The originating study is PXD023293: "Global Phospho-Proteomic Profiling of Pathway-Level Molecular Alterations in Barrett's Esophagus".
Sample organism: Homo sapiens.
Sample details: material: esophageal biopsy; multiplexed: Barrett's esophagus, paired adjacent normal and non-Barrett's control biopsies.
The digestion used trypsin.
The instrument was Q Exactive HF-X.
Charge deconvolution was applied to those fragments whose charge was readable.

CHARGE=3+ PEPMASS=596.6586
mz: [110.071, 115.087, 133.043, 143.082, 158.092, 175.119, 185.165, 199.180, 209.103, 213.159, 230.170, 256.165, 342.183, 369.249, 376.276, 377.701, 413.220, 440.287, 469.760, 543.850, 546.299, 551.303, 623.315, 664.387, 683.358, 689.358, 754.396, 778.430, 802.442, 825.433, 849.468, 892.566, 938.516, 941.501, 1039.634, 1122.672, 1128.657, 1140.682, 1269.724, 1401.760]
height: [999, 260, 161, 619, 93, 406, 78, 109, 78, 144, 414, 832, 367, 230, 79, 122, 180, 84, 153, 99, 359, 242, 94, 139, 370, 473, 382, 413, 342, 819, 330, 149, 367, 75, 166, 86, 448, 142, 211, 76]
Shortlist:
- [TMT6plex]-YASINAHLGIEQSR: 0.99
Modified residues: a TMT 6/10/11-plex tag on the N-terminus | Theoretical neutral mass: 1786.9529 Da | Bonds covered: 8 of 13 | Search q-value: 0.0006 | Order taken from the database: Y1-S3, G9-I10, E11-S13
Peak annotations: 175.119 y1, 689.358 y6, 802.442 y7, 551.303 b3, 664.387 b4, 778.430 b5, 849.468 b6, 1269.724 b10, 158.092 y1-NH3, 110.071 imm. H, 230.170 cleaved tag